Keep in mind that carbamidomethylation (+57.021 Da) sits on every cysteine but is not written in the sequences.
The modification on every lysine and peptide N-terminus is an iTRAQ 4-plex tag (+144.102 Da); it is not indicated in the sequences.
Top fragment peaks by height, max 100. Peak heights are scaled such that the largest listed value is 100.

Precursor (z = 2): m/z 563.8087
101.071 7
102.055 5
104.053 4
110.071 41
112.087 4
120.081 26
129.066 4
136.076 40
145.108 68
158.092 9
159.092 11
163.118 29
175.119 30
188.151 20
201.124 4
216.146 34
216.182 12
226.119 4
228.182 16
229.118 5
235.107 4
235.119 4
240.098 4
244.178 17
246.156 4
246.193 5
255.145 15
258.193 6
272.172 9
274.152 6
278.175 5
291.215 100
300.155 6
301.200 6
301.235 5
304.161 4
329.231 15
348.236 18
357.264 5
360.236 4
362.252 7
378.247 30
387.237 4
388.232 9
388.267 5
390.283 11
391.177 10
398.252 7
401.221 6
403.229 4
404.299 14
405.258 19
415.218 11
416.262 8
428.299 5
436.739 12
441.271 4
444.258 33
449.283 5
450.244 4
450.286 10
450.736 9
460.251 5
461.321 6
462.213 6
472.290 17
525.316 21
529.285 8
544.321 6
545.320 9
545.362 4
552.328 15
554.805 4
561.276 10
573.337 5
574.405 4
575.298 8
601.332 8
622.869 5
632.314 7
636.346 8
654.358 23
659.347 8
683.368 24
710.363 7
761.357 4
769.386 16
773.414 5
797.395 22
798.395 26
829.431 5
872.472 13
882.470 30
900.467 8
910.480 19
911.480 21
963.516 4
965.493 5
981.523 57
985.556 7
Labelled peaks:
y1 +K 291.215
y2 +N 405.258
y3 +F 552.328
y4 +M 683.368
y5 +D 798.395
y6 +I 911.480
b1 +A 216.146
b2 +I 329.231
b3 +D 444.258
b4 +M 575.298
y2-NH3 388.232
a1 188.151
a2 301.235
a3 416.262
p-H2O^2 554.805
imm M 104.053
imm F 120.081
intact tag 145.108
Putative peptide: AIDMFNK (very strong, 99%)
Chemical formula: C45[13C]6H83N11[15N]2O13S
Matched intensity: 34%
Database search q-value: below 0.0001
Precursor neutral mass: 1125.603 Da

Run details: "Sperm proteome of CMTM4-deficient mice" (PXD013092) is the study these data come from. The specimen is from Mus musculus. Experimental condition: material: sperm; itraq mix: Cmtm4 knockout and wild type. Digest: trypsin. Data were collected on Q Exactive.